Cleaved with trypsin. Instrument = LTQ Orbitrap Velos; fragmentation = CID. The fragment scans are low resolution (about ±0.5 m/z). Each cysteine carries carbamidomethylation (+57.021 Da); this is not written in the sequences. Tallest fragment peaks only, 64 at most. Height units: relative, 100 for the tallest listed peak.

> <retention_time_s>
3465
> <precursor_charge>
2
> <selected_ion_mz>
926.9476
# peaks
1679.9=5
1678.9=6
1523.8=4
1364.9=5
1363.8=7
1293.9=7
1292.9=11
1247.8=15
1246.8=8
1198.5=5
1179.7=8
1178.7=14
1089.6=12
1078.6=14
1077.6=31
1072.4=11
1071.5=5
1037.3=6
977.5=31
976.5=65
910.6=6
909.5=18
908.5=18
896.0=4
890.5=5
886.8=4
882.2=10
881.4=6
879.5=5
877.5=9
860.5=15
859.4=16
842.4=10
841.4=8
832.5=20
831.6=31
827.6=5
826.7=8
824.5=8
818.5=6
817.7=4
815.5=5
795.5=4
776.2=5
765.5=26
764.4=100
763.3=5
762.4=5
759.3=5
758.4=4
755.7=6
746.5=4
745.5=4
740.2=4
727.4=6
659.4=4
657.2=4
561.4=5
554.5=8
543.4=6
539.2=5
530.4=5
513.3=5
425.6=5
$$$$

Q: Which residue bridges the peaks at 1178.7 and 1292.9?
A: The gap comes to 114.2. The residue that fits is asparagine (N), residue mass 114.0.

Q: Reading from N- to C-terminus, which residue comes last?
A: Residue: arginine (R).

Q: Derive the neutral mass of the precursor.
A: In daltons, 1851.881, from (m/z − 1.00728) × 2.

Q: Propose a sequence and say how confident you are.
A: TVECANTTPDPLELHR
Conf.: 99%

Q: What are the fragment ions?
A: 764.4 y6, 976.5 y8, 1077.6 y9, 977.5 y8 iso1, 765.5 y6 iso1, 859.4 b8-H2O, 1078.6 y9 iso1, 1178.7 y10, 1089.6 b10, 1072.4 b10-NH3, 1292.9 y11, 877.5 b8, 554.5 y4, 1179.7 y10 iso1, 1363.8 y12, 1293.9 y11 iso1, 1678.9 b15, 543.4 b5-H2O, 1071.5 b10-H2O, 879.5 y7, 776.2 b7, 561.4 b5, 1679.9 b15 iso1, 762.4 y13++, 759.3 b7-NH3, 1364.9 y12 iso1, 657.2 b6-H2O, 746.5 y6-H2O, 758.4 b7-H2O